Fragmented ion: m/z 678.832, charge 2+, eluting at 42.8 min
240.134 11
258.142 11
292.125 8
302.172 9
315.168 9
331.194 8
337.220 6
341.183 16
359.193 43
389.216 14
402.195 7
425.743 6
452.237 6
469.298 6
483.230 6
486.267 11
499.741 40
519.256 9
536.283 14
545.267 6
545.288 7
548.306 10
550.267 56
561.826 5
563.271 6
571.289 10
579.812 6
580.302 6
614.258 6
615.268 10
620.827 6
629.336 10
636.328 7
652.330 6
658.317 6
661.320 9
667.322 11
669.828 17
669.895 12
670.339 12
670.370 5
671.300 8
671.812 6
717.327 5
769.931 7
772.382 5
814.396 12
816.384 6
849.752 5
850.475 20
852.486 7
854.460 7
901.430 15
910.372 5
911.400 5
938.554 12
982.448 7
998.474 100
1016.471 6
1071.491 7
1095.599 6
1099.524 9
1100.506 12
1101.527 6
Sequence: GTVTPSFMFNQK - near certain
PTMs: none | Elemental formula: C61H93N15O18S | Theoretical neutral mass: 1355.6544 Da | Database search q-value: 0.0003 | Neutral mass: 1355.649 Da
Peak labels:
998.474	y8
550.267	y9 2+
359.193	b4
499.741	y8 2+
669.828	precursor-H2O 2+
341.183	b4-H2O
901.430	y7
389.216	y3
536.283	y4
814.396	y6
667.322	y5
258.142	b3
240.134	b3-H2O
519.256	y4-NH3
1099.524	y9
302.172	internal TVT

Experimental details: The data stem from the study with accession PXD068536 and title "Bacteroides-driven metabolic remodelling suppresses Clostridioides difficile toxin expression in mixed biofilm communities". The biological material was derived from Phocaeicola dorei CL02T00C15. Sample details: strain: CL02T00C15; medium: SAB+ broth. The proteins underwent trypsin digestion. These spectra were measured on timsTOF Pro.